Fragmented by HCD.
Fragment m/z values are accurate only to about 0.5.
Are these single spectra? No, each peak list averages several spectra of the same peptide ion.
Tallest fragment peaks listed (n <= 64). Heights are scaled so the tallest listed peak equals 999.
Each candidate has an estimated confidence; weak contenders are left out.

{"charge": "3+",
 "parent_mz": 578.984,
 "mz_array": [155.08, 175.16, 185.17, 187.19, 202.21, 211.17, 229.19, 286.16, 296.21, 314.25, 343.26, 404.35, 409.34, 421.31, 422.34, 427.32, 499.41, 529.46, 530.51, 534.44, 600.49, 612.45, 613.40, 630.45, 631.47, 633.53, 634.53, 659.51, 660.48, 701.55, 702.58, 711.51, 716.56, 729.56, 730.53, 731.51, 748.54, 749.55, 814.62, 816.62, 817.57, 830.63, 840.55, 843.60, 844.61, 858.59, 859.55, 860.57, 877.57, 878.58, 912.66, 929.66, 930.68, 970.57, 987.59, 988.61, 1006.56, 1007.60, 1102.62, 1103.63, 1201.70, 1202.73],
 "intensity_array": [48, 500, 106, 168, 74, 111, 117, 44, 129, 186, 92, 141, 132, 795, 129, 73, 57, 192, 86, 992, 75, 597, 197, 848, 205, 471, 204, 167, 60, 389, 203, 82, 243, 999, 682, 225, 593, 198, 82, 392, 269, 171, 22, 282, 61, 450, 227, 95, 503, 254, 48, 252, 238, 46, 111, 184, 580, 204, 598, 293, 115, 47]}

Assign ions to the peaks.
175.16 is y1 | 421.31 is y3 | 211.17 is y3(2+) | 534.44 is y4 | 633.53 is y5 | 748.54 is y6 | 877.57 is y7 | 1006.56 is y8 | 343.26 is b3 | 630.45 is b6 | 729.56 is b7 | 858.59 is b8 | 987.59 is b9 | 1102.62 is b10 | 1201.70 is b11 | 404.35 is y3-NH3 | 988.61 is y8-H2O | 612.45 is b6-H2O | 711.51 is b7-H2O | 840.55 is b8-H2O | 970.57 is b9-NH3 | 422.34 is y3 M+1 | 631.47 is b6 M+1 | 634.53 is y5 M+1 | 749.55 is y6 M+1 | 859.55 is b8 M+1 | 878.58 is y7 M+1 | 1007.60 is y8 M+1 | 1103.63 is b10 M+1 | 1202.73 is b11 M+1

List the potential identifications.
RVSLSSVEEDVLFVR
Confidence: almost certain, 99%